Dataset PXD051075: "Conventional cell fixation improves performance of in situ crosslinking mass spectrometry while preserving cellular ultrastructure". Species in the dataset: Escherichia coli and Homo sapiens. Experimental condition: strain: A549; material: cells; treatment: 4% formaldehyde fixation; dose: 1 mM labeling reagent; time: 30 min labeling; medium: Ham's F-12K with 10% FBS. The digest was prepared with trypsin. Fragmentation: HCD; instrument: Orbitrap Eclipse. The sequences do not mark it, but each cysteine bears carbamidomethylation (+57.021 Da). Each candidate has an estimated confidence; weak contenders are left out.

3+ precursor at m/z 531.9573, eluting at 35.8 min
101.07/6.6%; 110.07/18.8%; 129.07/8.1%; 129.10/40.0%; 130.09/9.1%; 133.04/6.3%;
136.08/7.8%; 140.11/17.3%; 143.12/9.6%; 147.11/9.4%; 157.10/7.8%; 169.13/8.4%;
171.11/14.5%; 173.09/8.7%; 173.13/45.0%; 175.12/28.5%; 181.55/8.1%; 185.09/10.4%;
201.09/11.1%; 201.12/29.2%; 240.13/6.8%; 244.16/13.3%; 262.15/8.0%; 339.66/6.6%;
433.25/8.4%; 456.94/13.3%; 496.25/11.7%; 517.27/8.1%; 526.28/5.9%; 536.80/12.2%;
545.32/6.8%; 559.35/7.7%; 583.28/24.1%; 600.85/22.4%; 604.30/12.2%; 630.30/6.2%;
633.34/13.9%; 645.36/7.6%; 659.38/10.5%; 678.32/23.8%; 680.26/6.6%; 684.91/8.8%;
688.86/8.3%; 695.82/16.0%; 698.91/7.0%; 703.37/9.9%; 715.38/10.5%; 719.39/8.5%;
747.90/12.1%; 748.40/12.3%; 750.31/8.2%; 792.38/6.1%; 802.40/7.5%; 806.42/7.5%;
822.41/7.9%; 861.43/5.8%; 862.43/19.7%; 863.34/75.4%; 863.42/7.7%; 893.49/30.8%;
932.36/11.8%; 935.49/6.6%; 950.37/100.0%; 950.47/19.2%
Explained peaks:
175.12  y1
517.27  y5
604.30  y6
703.37  y7
747.90  y13++
201.12  b2
633.34  b11++
688.86  y12-NH3++
173.13  a2
526.28  p-NH3+++
101.07  imm(Q)
136.08  imm(Y)
748.40  y13++ 13C
Interpretation: VTQKSYK[+56.0262]VSTSGPR
Estimated probability: 45%
Other candidates: VTQK[+56.0262]SYKVSTSGPR (prob. 45%)
Neutral mass: 1592.850 Da